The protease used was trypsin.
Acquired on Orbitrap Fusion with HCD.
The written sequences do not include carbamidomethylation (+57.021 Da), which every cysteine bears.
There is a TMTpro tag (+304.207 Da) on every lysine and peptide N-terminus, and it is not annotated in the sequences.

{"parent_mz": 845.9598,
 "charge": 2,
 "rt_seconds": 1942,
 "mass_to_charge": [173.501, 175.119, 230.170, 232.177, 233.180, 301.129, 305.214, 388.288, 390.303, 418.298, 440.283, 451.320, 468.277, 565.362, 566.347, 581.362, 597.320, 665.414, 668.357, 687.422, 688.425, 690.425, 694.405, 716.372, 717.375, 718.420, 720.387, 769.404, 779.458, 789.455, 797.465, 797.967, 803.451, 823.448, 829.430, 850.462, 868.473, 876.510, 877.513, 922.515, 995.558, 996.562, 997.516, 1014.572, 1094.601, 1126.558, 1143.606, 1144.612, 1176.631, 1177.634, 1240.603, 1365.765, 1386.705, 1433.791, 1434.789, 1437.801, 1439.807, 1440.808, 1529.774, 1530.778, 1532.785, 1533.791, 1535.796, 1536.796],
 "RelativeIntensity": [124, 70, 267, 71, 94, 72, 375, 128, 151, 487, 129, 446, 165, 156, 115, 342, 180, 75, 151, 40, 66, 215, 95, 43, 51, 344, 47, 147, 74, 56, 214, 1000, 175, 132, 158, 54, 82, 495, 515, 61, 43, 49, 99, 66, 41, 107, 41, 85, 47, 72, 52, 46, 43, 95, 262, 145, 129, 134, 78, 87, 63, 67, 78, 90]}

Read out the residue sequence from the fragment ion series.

The precursor sits at m/z 845.9598 with charge 2+, so the neutral mass is 1689.905 Da.

Take water plus a proton (19.018) as the start and read the y series from the C-terminus:
y1 451.320: +432.302 = K(+304.21)
y2 565.362: +114.042 = N
y3 694.405: +129.043 = E
y4 823.448: +129.043 = E
y5 922.515: +99.067 = V
y7 1094.601: +172.086 = a gap (could be A + T, in either order)
Step from the final y ion to the whole peptide (MH+): 596.31 = a gap (could be E + Y, after taking off the terminal +304.21, in either order)

b series, N-terminal end first, starting from the mass of a proton (1.007):
b1 468.277: +467.270 = Y with the terminal +304.21
b2 597.320: +129.043 = E
b3 668.357: +71.037 = A
b4 769.404: +101.047 = T
b5 868.473: +99.069 = V
b6 997.516: +129.043 = E
b7 1126.558: +129.042 = E
b8 1240.603: +114.045 = N
Last b ion to whole peptide (MH+, less water): 432.30 = K(+304.21)

Peptide matched to the spectrum: YEATVEENK, computed mass 1689.907 Da.

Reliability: high, 99%
Identified fragments: 451.32 y1, 565.36 y2, 694.41 y3, 823.45 y4, 922.52 y5, 1094.60 y7, 468.28 b1, 597.32 b2, 668.36 b3, 769.40 b4, 868.47 b5, 997.52 b6, 1126.56 b7, 1240.60 b8, 850.46 b5-H2O, 440.28 a1, 305.21 cleaved tag